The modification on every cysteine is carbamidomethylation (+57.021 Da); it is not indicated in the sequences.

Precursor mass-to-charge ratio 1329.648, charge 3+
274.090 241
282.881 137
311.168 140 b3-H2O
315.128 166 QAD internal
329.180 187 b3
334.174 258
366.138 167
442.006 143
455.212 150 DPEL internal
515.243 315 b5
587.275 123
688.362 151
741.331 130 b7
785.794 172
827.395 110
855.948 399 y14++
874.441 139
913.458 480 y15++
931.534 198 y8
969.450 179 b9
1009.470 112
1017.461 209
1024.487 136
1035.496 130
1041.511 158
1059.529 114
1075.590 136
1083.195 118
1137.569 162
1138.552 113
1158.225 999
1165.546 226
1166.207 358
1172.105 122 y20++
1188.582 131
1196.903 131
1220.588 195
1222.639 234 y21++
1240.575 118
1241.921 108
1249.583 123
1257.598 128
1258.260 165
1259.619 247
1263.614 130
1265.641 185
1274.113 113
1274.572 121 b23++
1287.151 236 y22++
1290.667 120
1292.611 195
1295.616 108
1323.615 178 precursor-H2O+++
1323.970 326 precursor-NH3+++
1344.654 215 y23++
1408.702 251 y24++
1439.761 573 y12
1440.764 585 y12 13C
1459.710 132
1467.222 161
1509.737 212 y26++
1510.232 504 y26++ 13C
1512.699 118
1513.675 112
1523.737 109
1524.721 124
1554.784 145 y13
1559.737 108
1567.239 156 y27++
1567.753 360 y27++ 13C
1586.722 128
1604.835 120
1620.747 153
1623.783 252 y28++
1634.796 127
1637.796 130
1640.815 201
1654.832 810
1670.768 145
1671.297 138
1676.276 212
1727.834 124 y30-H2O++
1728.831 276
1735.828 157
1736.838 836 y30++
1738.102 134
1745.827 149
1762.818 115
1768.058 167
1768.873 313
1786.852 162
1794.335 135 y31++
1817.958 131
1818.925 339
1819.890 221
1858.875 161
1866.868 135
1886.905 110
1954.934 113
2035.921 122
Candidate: LSQADPELDSDKDETGAYLIDRDPTYFGPVLNYLR (prob. 99%)
PTMs: none
Chemical formula: C177H268N44O61
Explained intensity: 38%
Cleavages seen: 16 of 34
Source protein: Potassium channel tetramerization domain containing 5 (KCTD5, A0A671W5T2)
Protein's organism: Sparus aurata

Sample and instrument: The material is from Sparus aurata. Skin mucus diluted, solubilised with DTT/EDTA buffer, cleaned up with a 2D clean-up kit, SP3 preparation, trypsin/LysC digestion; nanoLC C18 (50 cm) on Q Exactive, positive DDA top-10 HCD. Conditions of this sample: material: skin mucus; treatment: hypoxia. The sample was digested using trypsin. Measurements were performed with Q Exactive as the instrument.